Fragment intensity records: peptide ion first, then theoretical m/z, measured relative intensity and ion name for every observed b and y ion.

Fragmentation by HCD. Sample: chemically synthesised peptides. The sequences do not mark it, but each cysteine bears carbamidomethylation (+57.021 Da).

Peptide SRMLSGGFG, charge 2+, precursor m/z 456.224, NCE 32
BEGIN PEAKS
223.108 / 16 y2
244.140 / 4 b2
375.181 / 2 b3
488.265 / 6 b4
575.297 / 5 b5
632.318 / 8 b6
689.340 / 100 b7
836.408 / 2 b8
END PEAKS

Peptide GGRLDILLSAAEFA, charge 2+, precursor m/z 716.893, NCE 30
BEGIN PEAKS
237.123 / 100 y2
271.151 / 2 b3
363.219 / 6 b7++
366.166 / 6 y3
419.761 / 12 b8++
437.203 / 3 y4
463.277 / 20 b9++
498.795 / 20 b10++
499.262 / 14 b5
508.240 / 1 y5
534.314 / 19 b11++
595.272 / 2 y6
598.835 / 5 b12++
612.346 / 17 b6
725.430 / 40 b7
838.515 / 53 b8
925.547 / 24 b9
996.584 / 35 b10
1067.621 / 35 b11
1196.663 / 99 b12
END PEAKS

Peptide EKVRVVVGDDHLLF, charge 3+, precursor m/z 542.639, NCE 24
BEGIN PEAKS
166.086 / 71 y1
279.170 / 65 y2
306.695 / 3 b5++
356.229 / 14 b6++
405.763 / 17 b7++
458.232 / 17 y8++
491.788 / 7 b9++
612.383 / 28 b5
617.831 / 62 b11++
635.351 / 9 y11++
674.373 / 100 b12++
684.885 / 40 y12++
711.451 / 7 b6
730.915 / 48 b13++
816.389 / 34 y7
915.457 / 33 y8
END PEAKS

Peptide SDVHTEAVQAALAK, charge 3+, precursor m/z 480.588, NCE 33
BEGIN PEAKS
147.113 / 31 y1
203.066 / 8 b2
218.150 / 45 y2
237.158 / 1 y5++
301.187 / 5 y6++
302.135 / 2 b3
331.234 / 23 y3
335.146 / 4 b6++
350.721 / 3 y7++
370.664 / 8 b7++
402.271 / 31 y4
420.198 / 2 b8++
439.194 / 23 b4
473.308 / 68 y5
484.228 / 2 b9++
519.746 / 2 b10++
540.241 / 13 b5
569.814 / 3 y11++
601.367 / 56 y6
669.284 / 34 b6
700.435 / 7 y7
740.321 / 100 b7
771.472 / 3 y8
839.389 / 22 b8
967.448 / 2 b9
1001.563 / 3 y10
END PEAKS

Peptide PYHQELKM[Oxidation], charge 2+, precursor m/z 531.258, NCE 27
BEGIN PEAKS
166.053 / 100 y1
261.123 / 18 b2
294.148 / 23 y2
328.145 / 2 b5++
384.687 / 2 b6++
398.182 / 26 b3
401.200 / 78 y6++
407.232 / 18 y3
448.735 / 20 b7++
482.731 / 32 y7++
526.241 / 12 b4
536.275 / 13 y4
655.283 / 33 b5
664.333 / 24 y5
768.367 / 48 b6
801.392 / 56 y6
896.462 / 26 b7
964.456 / 12 y7
END PEAKS

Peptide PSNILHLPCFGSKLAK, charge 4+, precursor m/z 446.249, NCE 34
BEGIN PEAKS
147.113 / 46 y1
185.092 / 17 b2
218.150 / 36 y2
273.684 / 4 y5++
299.135 / 71 b3
302.195 / 8 y6++
331.234 / 33 y3
331.685 / 85 b6++
336.516 / 6 y9+++
375.729 / 7 y7++
388.227 / 34 b7++
412.219 / 90 b4
419.897 / 7 y11+++
436.753 / 6 b8++
455.744 / 14 y8++
459.329 / 12 y4
504.271 / 100 y9++
516.768 / 14 b9++
525.303 / 50 b5
533.301 / 15 y14+++
546.361 / 20 y5
560.813 / 11 y10++
562.312 / 7 y15+++
603.382 / 72 y6
618.813 / 2 b11++
629.342 / 13 y11++
662.362 / 58 b6
685.884 / 8 y12++
742.426 / 3 y13++
750.451 / 61 y7
775.446 / 25 b7
910.482 / 40 y8
1007.534 / 65 y9
1120.618 / 10 y10
1179.598 / 2 b10
END PEAKS

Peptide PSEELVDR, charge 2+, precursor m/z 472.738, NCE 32
BEGIN PEAKS
175.119 / 31 y1
185.092 / 20 b2
290.146 / 5 y2
314.135 / 4 b3
389.214 / 11 y3
443.177 / 7 b4
502.298 / 18 y4
556.261 / 2 b5
631.341 / 24 y5
760.384 / 41 y6
770.357 / 1 b7
847.416 / 100 y7
END PEAKS

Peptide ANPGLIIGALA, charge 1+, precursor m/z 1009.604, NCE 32
BEGIN PEAKS
340.162 / 29 b4
453.246 / 88 b5
566.330 / 100 b6
679.414 / 28 b7
736.435 / 21 b8
807.472 / 47 b9
824.524 / 18 y9
END PEAKS

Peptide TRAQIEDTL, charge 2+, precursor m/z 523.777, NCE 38
BEGIN PEAKS
132.102 / 40 y1
229.130 / 4 b4++
233.150 / 21 y2
258.156 / 9 b2
329.193 / 9 b3
457.252 / 55 b4
570.336 / 29 b5
699.378 / 33 b6
814.405 / 100 b7
915.453 / 6 b8
END PEAKS

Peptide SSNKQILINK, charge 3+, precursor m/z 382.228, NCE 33
BEGIN PEAKS
147.113 / 45 y1
175.071 / 13 b2
244.166 / 2 y4++
261.156 / 100 y2
273.138 / 2 b5++
289.114 / 4 b3
374.240 / 50 y3
417.209 / 20 b4
428.784 / 3 y7++
487.324 / 41 y4
545.268 / 66 b5
600.408 / 9 y5
658.352 / 15 b6
728.466 / 6 y6
856.561 / 2 y7
END PEAKS

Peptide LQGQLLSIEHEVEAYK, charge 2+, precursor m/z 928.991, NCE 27
BEGIN PEAKS
147.113 / 13 y1
242.150 / 35 b2
299.171 / 21 b3
310.176 / 22 y2
381.213 / 22 y3
427.230 / 15 b4
510.256 / 11 y4
540.314 / 30 b5
609.324 / 15 y5
653.398 / 11 b6
774.407 / 20 b14++
808.420 / 100 y14++
872.449 / 24 y15++
875.426 / 22 y7
1004.468 / 38 y8
1117.552 / 21 y9
1204.584 / 90 y10
1317.668 / 85 y11
1430.753 / 31 y12
1476.769 / 15 b13
1547.806 / 12 b14
1615.833 / 47 y14
END PEAKS

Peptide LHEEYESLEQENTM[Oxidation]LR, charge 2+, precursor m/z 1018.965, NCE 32
BEGIN PEAKS
175.119 / 7 y1
251.150 / 100 b2
288.203 / 3 y2
380.193 / 48 b3
435.238 / 2 y3
509.235 / 25 b4
536.286 / 3 y4
650.329 / 6 y5
672.299 / 12 b5
779.372 / 5 y6
801.341 / 12 b6
888.373 / 7 b7
907.430 / 9 y7
962.423 / 9 y15++
1001.457 / 7 b8
1036.473 / 11 y8
1130.500 / 4 b9
1149.557 / 6 y9
1236.589 / 13 y10
1258.559 / 2 b10
1365.631 / 9 y11
1387.601 / 2 b11
1528.695 / 7 y12
1657.737 / 5 y13
1786.780 / 8 y14
END PEAKS

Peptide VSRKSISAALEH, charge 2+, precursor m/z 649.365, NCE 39
BEGIN PEAKS
156.077 / 100 y1
285.119 / 12 y2
343.209 / 5 b3
398.203 / 3 y3
415.248 / 2 b8++
450.767 / 3 b9++
469.241 / 2 y4
471.304 / 3 b4
558.336 / 2 b5
671.420 / 3 b6
758.452 / 2 b7
829.489 / 5 b8
900.526 / 13 b9
1013.610 / 9 b10
1142.653 / 17 b11
END PEAKS

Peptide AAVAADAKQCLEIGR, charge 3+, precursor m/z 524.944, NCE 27
BEGIN PEAKS
143.081 / 10 b2
175.119 / 1 y1
232.140 / 3 y2
242.150 / 15 b3
313.187 / 4 b4
345.224 / 4 y3
384.224 / 1 b5
474.267 / 6 y4
502.271 / 6 y8++
537.790 / 20 y9++
587.351 / 3 y5
595.303 / 22 y10++
630.822 / 59 y11++
666.340 / 100 y12++
715.875 / 33 y13++
747.382 / 7 y6
751.393 / 5 y14++
875.440 / 11 y7
1003.535 / 2 y8
END PEAKS